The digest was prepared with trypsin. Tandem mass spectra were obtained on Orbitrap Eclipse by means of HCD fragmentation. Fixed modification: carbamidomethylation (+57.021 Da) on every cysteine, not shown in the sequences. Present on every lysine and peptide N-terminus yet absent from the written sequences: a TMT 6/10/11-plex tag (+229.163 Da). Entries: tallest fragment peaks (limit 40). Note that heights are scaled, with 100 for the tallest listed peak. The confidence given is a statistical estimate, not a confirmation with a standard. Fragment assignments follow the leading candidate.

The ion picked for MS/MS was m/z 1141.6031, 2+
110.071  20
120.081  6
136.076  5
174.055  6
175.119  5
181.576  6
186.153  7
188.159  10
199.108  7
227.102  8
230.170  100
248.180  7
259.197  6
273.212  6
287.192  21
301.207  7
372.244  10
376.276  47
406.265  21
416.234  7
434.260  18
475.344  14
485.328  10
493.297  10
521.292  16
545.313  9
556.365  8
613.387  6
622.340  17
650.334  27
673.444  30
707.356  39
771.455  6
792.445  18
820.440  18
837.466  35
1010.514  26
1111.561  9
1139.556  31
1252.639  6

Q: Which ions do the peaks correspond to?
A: 376.276 is y1, 475.344 is y2, 673.444 is y4, 287.192 is b1, 434.260 is b2, 521.292 is b3, 650.334 is b4, 707.356 is b5, 820.440 is b6, 1010.514 is b7, 1139.556 is b8, 1252.639 is b9, 259.197 is a1, 406.265 is a2, 493.297 is a3, 622.340 is a4, 792.445 is a6, 1111.561 is a8, 199.108 is internal PT, 120.081 is imm(F), 230.170 is tag ion

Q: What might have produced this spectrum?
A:
  GFSEGLW(kyn)EIENNPTVK | probable, 90%

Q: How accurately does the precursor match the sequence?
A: By calculation the m/z is 1141.6071, which means an error of -3.5 ppm.

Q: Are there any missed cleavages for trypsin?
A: Missed sites: 0.